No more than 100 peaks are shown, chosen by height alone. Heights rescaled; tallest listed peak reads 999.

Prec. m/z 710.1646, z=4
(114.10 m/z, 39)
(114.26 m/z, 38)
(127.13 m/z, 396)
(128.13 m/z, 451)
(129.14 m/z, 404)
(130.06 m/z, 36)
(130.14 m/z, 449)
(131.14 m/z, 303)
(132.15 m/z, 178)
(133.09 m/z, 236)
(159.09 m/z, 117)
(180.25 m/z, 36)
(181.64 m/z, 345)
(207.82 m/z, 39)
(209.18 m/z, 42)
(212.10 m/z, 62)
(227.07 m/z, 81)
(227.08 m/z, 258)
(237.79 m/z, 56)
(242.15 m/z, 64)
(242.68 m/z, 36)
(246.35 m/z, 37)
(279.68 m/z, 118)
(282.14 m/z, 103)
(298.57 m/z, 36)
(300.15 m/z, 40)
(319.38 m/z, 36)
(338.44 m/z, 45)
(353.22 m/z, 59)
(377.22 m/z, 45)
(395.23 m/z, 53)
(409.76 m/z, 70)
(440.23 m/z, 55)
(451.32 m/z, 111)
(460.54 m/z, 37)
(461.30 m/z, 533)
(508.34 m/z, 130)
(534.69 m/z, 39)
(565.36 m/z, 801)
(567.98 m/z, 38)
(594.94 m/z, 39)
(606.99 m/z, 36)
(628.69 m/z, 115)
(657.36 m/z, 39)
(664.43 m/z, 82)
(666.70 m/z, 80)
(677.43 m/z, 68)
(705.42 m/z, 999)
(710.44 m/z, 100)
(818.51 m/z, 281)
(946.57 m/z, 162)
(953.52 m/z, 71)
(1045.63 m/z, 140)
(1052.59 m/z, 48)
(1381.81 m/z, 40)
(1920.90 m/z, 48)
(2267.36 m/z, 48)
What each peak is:
451.32 → y1 +K[TMTpro]
508.34 → y2 +G
565.36 → y3 +G
664.43 → y4 +V
953.52 → y7 +DSS
1052.59 → y8 +V
461.30 → b2 +[TMTpro]-GV
705.42 → b4 +PF
818.51 → b5 +I
946.57 → b6 +Q
1045.63 → b7 +V
677.43 → a4
242.15 → int(IQ)
282.14 → int(PTT-H2O)
300.15 → int(PTT)
127.13 → tag reporter
128.13 → tag reporter
129.14 → tag reporter
130.14 → tag reporter
131.14 → tag reporter
132.15 → tag reporter
Peptide candidates: {"[TMTpro]-GVPFIQVPTTLLSQVDSSVGGK[TMTpro]": "very high"}
Modifications: a TMTpro tag on the N-terminus and a TMTpro tag on K22 | Elemental formula: C116[13C]14H215N27[15N]4O38 | Mass error: +3.4 ppm | Intensity explained: 69% | Backbone bonds with an ion: 11 of 21 | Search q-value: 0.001

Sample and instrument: Protease for the digest: trypsin. The instrument was Orbitrap Exploris 480. Fragment peaks have been charge-reduced to 1+ wherever their charge could be determined.